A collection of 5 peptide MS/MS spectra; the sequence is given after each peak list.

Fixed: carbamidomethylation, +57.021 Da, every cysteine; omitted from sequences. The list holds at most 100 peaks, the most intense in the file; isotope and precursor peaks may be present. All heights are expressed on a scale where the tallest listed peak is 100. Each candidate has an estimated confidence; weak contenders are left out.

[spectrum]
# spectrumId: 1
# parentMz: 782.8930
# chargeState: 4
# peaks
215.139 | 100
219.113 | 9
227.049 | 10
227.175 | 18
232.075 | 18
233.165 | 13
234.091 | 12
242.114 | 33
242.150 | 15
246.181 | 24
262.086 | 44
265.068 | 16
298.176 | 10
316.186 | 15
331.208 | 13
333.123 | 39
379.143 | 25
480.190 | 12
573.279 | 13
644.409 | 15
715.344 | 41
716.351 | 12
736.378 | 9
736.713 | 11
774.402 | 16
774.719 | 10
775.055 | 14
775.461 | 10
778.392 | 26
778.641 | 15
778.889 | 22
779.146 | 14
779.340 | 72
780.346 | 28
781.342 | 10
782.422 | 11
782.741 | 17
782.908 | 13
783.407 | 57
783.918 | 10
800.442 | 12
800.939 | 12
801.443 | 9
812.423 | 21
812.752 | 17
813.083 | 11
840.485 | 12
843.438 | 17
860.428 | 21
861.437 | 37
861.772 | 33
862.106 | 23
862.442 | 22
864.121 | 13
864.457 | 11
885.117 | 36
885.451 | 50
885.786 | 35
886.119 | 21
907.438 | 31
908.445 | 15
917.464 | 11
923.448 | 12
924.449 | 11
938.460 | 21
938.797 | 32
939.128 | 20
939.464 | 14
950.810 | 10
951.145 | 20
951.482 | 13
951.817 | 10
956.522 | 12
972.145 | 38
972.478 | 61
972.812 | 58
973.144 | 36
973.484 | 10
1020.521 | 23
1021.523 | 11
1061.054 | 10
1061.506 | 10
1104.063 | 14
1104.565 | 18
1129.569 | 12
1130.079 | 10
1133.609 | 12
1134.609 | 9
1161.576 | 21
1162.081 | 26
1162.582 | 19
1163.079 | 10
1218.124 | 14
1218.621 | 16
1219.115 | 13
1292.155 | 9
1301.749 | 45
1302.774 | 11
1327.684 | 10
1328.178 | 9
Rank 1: TLTCAFLDSGGTKCEILQLLKPM(ox)CEVK
Assignment confidence: 99%
Order not fixed by the main ion series: T1-L2, S9-Q18, P22-E25, V26-K27
Ions assigned:
246.18  y2 +VK
779.34  y6
907.44  y7 +K
1020.52  y8 +L
1133.61  y9 +L
1104.06  y19++
736.38  y19+++
1161.58  y20++ +D
774.72  y20+++
1218.12  y21++ +L
812.42  y21+++
861.44  y22+++ +F
885.12  y23+++ +A
938.46  y24+++ +C
972.15  y25+++ +T
215.14  b2 +TL
316.19  b3 +T
715.34  y6-CH4SO
843.44  y7-CH4SO
956.52  y8-CH4SO
298.18  b3-H2O
778.39  prec-H2O++++
778.64  prec-NH3++++
219.11  AF internal
227.18  IL internal
232.08  CA internal
234.09  TC-CO internal
242.15  LQ internal
262.09  TC internal
333.12  TCA internal
379.14  CAF internal
480.19  TCAF internal
716.35  y6-CH4SO isotope
736.71  y19+++ isotope
775.06  y20+++ isotope
778.89  prec-NH3++++ isotope
779.15  prec-NH3++++ 2nd isotope
780.35  y6 isotope
781.34  y6 2nd isotope
812.75  y21+++ isotope
813.08  y21+++ 2nd isotope
861.77  y22+++ isotope
862.11  y22+++ 2nd isotope
862.44  y22+++ 3rd isotope
885.45  y23+++ isotope
885.79  y23+++ 2nd isotope
886.12  y23+++ 3rd isotope
908.45  y7 isotope
938.80  y24+++ isotope
939.13  y24+++ 2nd isotope
939.46  y24+++ 3rd isotope
972.48  y25+++ isotope
972.81  y25+++ 2nd isotope
973.14  y25+++ 3rd isotope
1021.52  y8 isotope
1104.57  y19++ isotope
1134.61  y9 isotope
1162.08  y20++ isotope
1162.58  y20++ 2nd isotope
1163.08  y20++ 3rd isotope
1218.62  y21++ isotope
1219.12  y21++ 2nd isotope

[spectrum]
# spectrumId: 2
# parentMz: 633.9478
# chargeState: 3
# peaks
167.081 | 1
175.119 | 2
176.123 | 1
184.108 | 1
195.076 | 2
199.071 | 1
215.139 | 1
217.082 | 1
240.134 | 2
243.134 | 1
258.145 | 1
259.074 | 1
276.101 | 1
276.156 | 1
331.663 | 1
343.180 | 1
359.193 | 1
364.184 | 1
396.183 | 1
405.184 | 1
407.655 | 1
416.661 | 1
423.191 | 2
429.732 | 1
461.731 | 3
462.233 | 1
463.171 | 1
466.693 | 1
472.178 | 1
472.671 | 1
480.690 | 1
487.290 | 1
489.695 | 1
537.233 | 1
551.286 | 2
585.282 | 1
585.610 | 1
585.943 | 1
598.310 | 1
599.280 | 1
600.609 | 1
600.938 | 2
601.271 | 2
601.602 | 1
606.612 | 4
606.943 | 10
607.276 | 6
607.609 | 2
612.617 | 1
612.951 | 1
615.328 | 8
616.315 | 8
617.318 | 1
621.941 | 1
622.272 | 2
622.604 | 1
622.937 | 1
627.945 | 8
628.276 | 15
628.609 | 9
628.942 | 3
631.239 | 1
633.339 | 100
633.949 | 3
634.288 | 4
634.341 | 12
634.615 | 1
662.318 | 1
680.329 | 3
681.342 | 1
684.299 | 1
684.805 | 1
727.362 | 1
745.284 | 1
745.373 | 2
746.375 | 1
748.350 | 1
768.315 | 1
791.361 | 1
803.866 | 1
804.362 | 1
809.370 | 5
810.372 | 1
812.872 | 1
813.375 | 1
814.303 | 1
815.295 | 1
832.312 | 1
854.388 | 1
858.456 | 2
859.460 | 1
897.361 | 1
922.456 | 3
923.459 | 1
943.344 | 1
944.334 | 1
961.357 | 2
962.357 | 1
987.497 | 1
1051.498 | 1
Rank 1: QM(ox)EKDNSELEEKM(ox)EK
Assignment confidence: 99%
Order not fixed by the main ion series: Q1-M2, D5-S7, E14-K15
Ions assigned:
276.16  y2 +EK
423.19  y3 +M(ox)
551.29  y4 +K
680.33  y5 +E
809.37  y6 +E
922.46  y7 +L
461.73  y7++
1051.50  y8 +E
684.30  y11++ +DNS
748.35  y12++ +K
812.87  y13++ +E
276.10  b2 +QM(ox)
489.70  b8++
258.15  y2-H2O
359.19  y3-CH4SO
487.29  y4-CH4SO
662.32  y5-H2O
331.66  y5-H2O++
745.37  y6-CH4SO
791.36  y6-H2O
396.18  y6-H2O++
858.46  y7-CH4SO
429.73  y7-CH4SO++
987.50  y8-CH4SO
803.87  y13-H2O++
804.36  y13-NH3++
259.07  b2-NH3
631.24  b5-NH3
745.28  b6-NH3
832.31  b7-NH3
416.66  b7-NH3++
961.36  b8-NH3
480.69  b8-H2O++
537.23  b9-H2O++
612.62  prec-CH4SO+++
627.95  prec-H2O+++
628.28  prec-NH3+++
633.95  prec+++
199.07  SE-H2O internal
215.14  EL-CO internal
217.08  SE internal
243.13  EL internal
462.23  y7++ isotope
612.95  prec-CH4SO+++ isotope
628.61  prec-NH3+++ isotope
628.94  prec-NH3+++ 2nd isotope
634.29  prec+++ isotope
684.81  y11++ isotope
746.38  y6-CH4SO isotope
810.37  y6 isotope
813.38  y13++ isotope
859.46  y7-CH4SO isotope
923.46  y7 isotope
962.36  b8-NH3 isotope

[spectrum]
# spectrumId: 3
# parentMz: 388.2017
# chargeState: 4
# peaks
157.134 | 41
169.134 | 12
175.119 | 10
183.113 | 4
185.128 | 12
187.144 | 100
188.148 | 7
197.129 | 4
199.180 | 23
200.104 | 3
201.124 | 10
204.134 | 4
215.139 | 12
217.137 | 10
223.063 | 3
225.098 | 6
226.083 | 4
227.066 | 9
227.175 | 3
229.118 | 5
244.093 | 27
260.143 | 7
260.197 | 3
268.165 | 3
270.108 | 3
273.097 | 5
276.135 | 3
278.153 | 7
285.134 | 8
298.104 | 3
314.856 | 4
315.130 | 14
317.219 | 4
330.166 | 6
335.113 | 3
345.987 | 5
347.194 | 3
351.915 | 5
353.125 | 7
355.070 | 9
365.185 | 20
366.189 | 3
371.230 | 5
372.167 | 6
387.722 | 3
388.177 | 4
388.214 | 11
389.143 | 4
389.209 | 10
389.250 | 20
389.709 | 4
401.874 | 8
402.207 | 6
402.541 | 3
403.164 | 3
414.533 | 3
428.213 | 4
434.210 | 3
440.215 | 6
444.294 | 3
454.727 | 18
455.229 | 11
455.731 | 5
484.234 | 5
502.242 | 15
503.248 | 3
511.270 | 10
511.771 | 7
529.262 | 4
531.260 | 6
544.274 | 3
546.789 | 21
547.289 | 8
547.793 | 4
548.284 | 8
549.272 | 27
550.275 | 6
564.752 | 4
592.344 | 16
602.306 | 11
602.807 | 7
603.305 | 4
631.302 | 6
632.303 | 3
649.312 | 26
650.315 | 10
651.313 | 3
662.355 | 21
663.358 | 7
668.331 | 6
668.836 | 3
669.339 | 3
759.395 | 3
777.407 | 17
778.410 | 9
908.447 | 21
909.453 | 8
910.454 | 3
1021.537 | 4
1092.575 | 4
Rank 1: TLDQAIMKFHSMK
Assignment confidence: 99%
Order not fixed by the main ion series: T1-L2, M12-K13
Ions assigned:
278.15  y2 +MK
365.19  y3 +S
502.24  y4 +H
649.31  y5 +F
777.41  y6 +K
908.45  y7 +M
454.73  y7++
1021.54  y8 +I
511.27  y8++
1092.58  y9 +A
546.79  y9++
668.33  y11++ +DQ
215.14  b2 +TL
330.17  b3 +D
529.26  b5 +QA
260.14  y2-H2O
484.23  y4-H2O
631.30  y5-H2O
759.40  y6-H2O
602.31  y10-NH3++
197.13  b2-H2O
440.22  b4-H2O
187.14  a2
157.13  AI-CO internal
185.13  AI internal
200.10  QA internal
201.12  LD-CO internal
225.10  HS internal
229.12  LD internal
244.09  DQ internal
285.13  FH internal
315.13  DQA internal
372.17  FHS internal
428.21  LDQA internal
544.27  MKFH internal
188.15  a2 isotope
366.19  y3 isotope
455.23  y7++ isotope
455.73  y7++ 2nd isotope
503.25  y4 isotope
511.77  y8++ isotope
547.29  y9++ isotope
547.79  y9++ 2nd isotope
602.81  y10-NH3++ isotope
603.31  y10-NH3++ 2nd isotope
632.30  y5-H2O isotope
650.32  y5 isotope
651.31  y5 2nd isotope
668.84  y11++ isotope
669.34  y11++ 2nd isotope
778.41  y6 isotope
909.45  y7 isotope
910.45  y7 2nd isotope

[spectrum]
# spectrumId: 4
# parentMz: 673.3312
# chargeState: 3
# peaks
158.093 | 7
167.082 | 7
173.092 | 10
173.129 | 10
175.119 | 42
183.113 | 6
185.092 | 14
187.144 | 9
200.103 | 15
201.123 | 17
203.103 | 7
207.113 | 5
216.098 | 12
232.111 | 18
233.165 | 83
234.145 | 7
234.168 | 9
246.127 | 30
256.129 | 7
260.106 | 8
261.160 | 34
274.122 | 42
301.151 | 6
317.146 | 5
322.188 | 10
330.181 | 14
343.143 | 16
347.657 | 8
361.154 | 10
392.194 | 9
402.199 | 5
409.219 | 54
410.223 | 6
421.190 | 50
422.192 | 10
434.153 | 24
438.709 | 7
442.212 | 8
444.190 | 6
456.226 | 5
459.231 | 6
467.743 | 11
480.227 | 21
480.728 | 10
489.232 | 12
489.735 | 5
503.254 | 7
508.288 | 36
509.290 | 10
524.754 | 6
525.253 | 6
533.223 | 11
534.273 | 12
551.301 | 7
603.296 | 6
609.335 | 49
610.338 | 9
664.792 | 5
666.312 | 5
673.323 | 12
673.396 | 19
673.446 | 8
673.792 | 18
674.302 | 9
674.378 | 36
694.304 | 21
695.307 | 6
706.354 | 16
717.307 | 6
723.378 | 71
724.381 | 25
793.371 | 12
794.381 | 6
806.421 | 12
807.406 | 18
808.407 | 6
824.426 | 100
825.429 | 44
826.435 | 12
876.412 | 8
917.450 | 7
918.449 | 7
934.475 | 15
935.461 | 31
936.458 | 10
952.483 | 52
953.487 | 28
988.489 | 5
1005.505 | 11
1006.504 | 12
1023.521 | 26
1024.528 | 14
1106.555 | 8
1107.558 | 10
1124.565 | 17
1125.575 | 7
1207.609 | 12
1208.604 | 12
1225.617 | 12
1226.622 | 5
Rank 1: FLCLCVTTAQTNTVSFR
Assignment confidence: 99%
Order not fixed by the main ion series: F1-L2
Ions assigned:
175.12  y1 +R
322.19  y2 +F
409.22  y3 +S
508.29  y4 +V
609.34  y5 +T
723.38  y6 +N
824.43  y7 +T
952.48  y8 +Q
1023.52  y9 +A
1124.57  y10 +T
1225.62  y11 +T
261.16  b2 +FL
421.19  b3 +C
534.27  b4 +L
694.30  b5 +C
793.37  b6 +V
158.09  y1-NH3
392.19  y3-NH3
706.35  y6-NH3
806.42  y7-H2O
807.41  y7-NH3
934.48  y8-H2O
935.46  y8-NH3
467.74  y8-H2O++
1005.51  y9-H2O
1006.50  y9-NH3
503.25  y9-H2O++
1106.56  y10-H2O
1207.61  y11-H2O
876.41  b7-H2O
233.17  a2
666.31  a5
173.09  TA internal
173.13  VT-CO internal
183.11  VT-H2O internal
185.09  TT-H2O internal
200.10  AQ internal
201.12  VT internal
203.10  TT internal
216.10  TN internal
232.11  CV-CO internal
246.13  LC-CO internal
260.11  CV internal
274.12  LC internal
301.15  TAQ internal
317.15  TNT internal
343.14  CVT-H2O internal
361.15  CVT internal
402.20  TTAQ internal
434.15  CLC internal
533.22  CLCV internal
234.17  a2 isotope
410.22  y3 isotope
422.19  b3 isotope
509.29  y4 isotope
610.34  y5 isotope
695.31  b5 isotope
724.38  y6 isotope
794.38  b6 isotope
808.41  y7-NH3 isotope
825.43  y7 isotope
826.44  y7 2nd isotope
936.46  y8-NH3 isotope
953.49  y8 isotope
1024.53  y9 isotope
1107.56  y10-H2O isotope
1125.58  y10 isotope
1208.60  y11-H2O isotope
1226.62  y11 isotope

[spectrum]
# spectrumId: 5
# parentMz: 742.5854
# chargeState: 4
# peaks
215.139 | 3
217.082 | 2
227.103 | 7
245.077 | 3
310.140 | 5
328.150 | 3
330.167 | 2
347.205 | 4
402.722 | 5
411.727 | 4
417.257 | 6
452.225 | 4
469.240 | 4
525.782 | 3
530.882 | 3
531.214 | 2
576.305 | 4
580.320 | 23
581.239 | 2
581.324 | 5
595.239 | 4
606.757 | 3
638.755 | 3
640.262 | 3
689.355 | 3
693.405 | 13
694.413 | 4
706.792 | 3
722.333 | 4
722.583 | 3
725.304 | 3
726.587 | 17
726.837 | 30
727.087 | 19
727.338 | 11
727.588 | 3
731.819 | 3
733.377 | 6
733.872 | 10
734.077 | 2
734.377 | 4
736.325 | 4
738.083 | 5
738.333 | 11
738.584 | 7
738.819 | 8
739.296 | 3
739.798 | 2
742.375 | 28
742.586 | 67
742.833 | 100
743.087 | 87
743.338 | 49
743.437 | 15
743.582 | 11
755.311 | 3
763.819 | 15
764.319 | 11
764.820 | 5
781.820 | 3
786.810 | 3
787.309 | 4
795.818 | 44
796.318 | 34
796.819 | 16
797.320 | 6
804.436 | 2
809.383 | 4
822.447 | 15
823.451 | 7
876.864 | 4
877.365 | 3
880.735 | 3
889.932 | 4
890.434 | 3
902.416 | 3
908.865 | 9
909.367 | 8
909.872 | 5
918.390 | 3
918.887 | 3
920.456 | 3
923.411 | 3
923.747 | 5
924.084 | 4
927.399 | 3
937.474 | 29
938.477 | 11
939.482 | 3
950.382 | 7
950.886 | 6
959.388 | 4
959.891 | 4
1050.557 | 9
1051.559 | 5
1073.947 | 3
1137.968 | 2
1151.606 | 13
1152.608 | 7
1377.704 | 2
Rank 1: AQEGM(ox)REM(ox)SHSAENPETLDEIYNRK
Assignment confidence: 98%
Order not fixed by the main ion series: A1-Q2, E3-H10, A12-N14, P15-E16, N23-K25
Ions assigned:
417.26  y3 +NRK
580.32  y4 +Y
693.41  y5 +I
347.21  y5++
822.45  y6 +E
411.73  y6++
937.47  y7 +D
469.24  y7++
1050.56  y8 +L
525.78  y8++
1151.61  y9 +T
576.31  y9++
1377.70  y11 +PE
689.36  y11++
889.93  y15++
923.41  y23+++
595.24  b10++
638.76  b11++ +S
795.82  b14++ +AEN
530.88  b14+++
908.87  b16++ +PE
959.39  b17++ +T
1137.97  b20++ +LDE
804.44  y6-H2O
402.72  y6-H2O++
920.46  y7-NH3
786.81  b14-H2O++
787.31  b14-NH3++
950.38  b17-H2O++
726.59  prec-CH4SO++++
738.08  prec-H2O++++
738.33  prec-NH3++++
742.59  prec++++
215.14  TL internal
217.08  DE-CO internal
227.10  PE internal
245.08  DE internal
310.14  PET-H2O internal
328.15  PET internal
330.17  TLD internal
531.21  b14+++ isotope
581.32  y4 isotope
694.41  y5 isotope
726.84  prec-CH4SO++++ isotope
727.09  prec-CH4SO++++ 2nd isotope
727.34  prec-CH4SO++++ 3rd isotope
738.58  prec-NH3++++ isotope
742.83  prec++++ isotope
743.09  prec++++ 2nd isotope
743.34  prec++++ 3rd isotope
796.32  b14++ isotope
796.82  b14++ 2nd isotope
797.32  b14++ 3rd isotope
823.45  y6 isotope
890.43  y15++ isotope
909.37  b16++ isotope
909.87  b16++ 2nd isotope
923.75  y23+++ isotope
924.08  y23+++ 2nd isotope
938.48  y7 isotope
939.48  y7 2nd isotope
950.89  b17-H2O++ isotope
959.89  b17++ isotope
1051.56  y8 isotope
1152.61  y9 isotope

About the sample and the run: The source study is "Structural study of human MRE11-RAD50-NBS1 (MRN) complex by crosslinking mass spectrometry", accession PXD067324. Taxonomy: Homo sapiens. The peptides result from digestion with trypsin. MS instrument: Orbitrap Exploris 480. Multiply charged fragments may be listed at their singly charged m/z, since the data were charge-deconvoluted.